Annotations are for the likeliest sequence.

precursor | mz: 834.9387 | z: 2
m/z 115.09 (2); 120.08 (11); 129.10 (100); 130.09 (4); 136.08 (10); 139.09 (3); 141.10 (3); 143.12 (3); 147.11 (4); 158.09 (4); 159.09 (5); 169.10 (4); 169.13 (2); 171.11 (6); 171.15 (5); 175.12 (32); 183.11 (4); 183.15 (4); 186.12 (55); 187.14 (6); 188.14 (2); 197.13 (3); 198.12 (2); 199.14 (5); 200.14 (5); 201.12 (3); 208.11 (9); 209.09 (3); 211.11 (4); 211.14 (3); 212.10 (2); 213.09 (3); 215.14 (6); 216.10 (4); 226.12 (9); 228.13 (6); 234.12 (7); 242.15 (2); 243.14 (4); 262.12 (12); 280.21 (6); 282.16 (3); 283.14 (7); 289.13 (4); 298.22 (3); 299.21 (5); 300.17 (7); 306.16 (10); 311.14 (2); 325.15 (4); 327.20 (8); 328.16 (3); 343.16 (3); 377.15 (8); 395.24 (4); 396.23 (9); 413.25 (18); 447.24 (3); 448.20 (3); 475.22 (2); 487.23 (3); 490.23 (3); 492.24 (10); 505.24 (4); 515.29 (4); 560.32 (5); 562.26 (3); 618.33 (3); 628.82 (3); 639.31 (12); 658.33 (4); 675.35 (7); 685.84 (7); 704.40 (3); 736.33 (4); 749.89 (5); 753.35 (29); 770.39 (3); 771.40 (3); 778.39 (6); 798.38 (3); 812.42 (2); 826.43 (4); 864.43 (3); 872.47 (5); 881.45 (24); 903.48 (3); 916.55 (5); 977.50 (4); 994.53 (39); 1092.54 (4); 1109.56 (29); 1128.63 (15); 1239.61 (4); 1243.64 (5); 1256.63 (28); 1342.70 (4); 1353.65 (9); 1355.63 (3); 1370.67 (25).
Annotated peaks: 175.12 = y1 +R; 306.16 = y2 +M; 492.24 = y3 +W; 639.31 = y4 +F; 753.35 = y5 +N; 881.45 = y6 +K; 994.53 = y7 +L; 1109.56 = y8 +D; 1256.63 = y9 +F; 628.82 = y9²⁺; 1370.67 = y10 +N; 685.84 = y10²⁺; 749.89 = y11²⁺ +K; 778.39 = y12²⁺ +G; 171.11 = b2 +IG; 299.21 = b3 +K; 413.25 = b4 +N; 560.32 = b5 +F; 675.35 = b6 +D; 158.09 = y1-NH3; 289.13 = y2-NH3; 475.22 = y3-NH3; 736.33 = y5-NH3; 864.43 = y6-NH3; 977.50 = y7-NH3; 1092.54 = y8-NH3; 1353.65 = y10-NH3; 395.24 = b4-H2O; 396.23 = b4-NH3; 658.33 = b6-NH3; 771.40 = b7-NH3; 143.12 = a2; 186.12 = internal GK; 234.12 = internal NF-CO; 243.14 = internal KN; 262.12 = internal NF; 300.17 = internal GKN; 377.15 = internal NFD; 447.24 = internal GKNF; 448.20 = internal NFW; 490.23 = internal NFDL; 505.24 = internal KNFD; 120.08 = Imm-F; 159.09 = Imm-W
Best hit: IGKNFDLKNFWMR, 0.99
PTMs: none
Monoisotopic mass: 1667.8606 Da
Matched intensity: 59%
Protein's organism: Nitrospira moscoviensis
Measured neutral mass: 1667.863 Da
Order not fixed by the main ion series: none
Looks chimeric with: VVQVDPDLVTVETVR, 2+, precursor 834.96. Ions: 199.14 = b2; 327.20 = b3; 704.40 = y6; 916.55 = y8; 1128.63 = y10

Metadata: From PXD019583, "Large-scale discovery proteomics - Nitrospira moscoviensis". The analysed material came from Nitrospira moscoviensis. Sample details: strain: M-1; genome: NZ_CP011801.1; material: cells; medium: NOB mineral salts medium with nitrite; setting: membrane bioreactor, steady state; extract: membrane protein fraction (DDM solubilised). Cleaved with trypsin. For these measurements the instrument was Q Exactive.